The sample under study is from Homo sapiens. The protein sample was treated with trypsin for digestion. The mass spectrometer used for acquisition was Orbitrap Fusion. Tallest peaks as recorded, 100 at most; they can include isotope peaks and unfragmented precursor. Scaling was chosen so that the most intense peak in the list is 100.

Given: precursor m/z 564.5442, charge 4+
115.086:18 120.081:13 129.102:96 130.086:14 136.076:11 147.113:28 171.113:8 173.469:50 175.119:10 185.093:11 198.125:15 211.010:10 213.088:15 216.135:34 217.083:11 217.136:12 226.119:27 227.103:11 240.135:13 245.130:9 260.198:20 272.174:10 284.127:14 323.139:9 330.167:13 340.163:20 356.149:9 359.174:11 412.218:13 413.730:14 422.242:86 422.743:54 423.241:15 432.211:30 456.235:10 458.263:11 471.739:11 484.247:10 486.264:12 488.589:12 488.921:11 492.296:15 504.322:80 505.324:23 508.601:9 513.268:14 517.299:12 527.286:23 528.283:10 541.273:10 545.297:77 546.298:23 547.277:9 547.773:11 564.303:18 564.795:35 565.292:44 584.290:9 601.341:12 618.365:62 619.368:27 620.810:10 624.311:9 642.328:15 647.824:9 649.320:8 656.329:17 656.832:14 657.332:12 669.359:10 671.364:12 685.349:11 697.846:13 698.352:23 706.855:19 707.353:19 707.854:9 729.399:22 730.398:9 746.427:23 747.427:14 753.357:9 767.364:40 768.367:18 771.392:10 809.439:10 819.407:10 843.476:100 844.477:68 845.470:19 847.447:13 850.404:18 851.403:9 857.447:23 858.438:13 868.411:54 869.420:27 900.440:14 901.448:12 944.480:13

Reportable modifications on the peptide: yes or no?
No, there is none to report.

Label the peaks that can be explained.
[(147.113, "y1"), (260.198, "y2"), (504.322, "y4"), (618.365, "y5"), (746.427, "y6"), (843.476, "y7"), (422.242, "y7^2"), (216.135, "b2"), (432.211, "b4"), (545.297, "b5"), (771.392, "b7"), (900.440, "b8"), (620.810, "b11^2"), (656.329, "b12^2"), (706.855, "b13^2"), (819.407, "b15^2"), (129.102, "y1-H2O"), (130.086, "y1-NH3"), (601.341, "y5-NH3"), (729.399, "y6-NH3"), (413.730, "y7-NH3^2"), (198.125, "b2-H2O"), (527.286, "b5-H2O"), (697.846, "b13-H2O^2"), (517.299, "a5"), (185.093, "int. PD-CO"), (213.088, "int. PD"), (217.083, "int. TD"), (217.136, "int. PF-CO"), (226.119, "int. PQ"), (227.103, "int. PE"), (245.130, "int. PF"), (284.127, "int. PDA"), (330.167, "int. TDL"), (340.163, "int. PQN"), (356.149, "int. PEE"), (359.174, "int. NPF"), (412.218, "int. KPDA"), (458.263, "int. KTDL"), (584.290, "int. PQNPF"), (120.081, "imm(F)"), (422.743, "y7^2 iso1"), (423.241, "y7^2 iso2"), (505.324, "y4 iso1"), (546.298, "b5 iso1"), (619.368, "y5 iso1"), (656.832, "b12^2 iso1"), (657.332, "b12^2 iso2"), (707.353, "b13^2 iso1"), (707.854, "b13^2 iso2"), (730.398, "y6-NH3 iso1"), (747.427, "y6 iso1"), (844.477, "y7 iso1"), (901.448, "b8 iso1")]

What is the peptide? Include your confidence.
SKTDLPEEKPDATPQNPFLK
P(correct): 0.99

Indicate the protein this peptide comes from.
SH3 and PX domain-containing protein 2B (SH3PXD2B, A1X283), residues 618 to 637.

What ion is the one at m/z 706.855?
You are looking at b13^2 at m/z 706.855, which corresponds to the first 13 residues (SKTDLPEEKPDAT), charge 2+.

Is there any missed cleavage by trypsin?
Missed after K2; count 1.

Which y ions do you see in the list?
y1, y2, y4, y5, y6 and y7.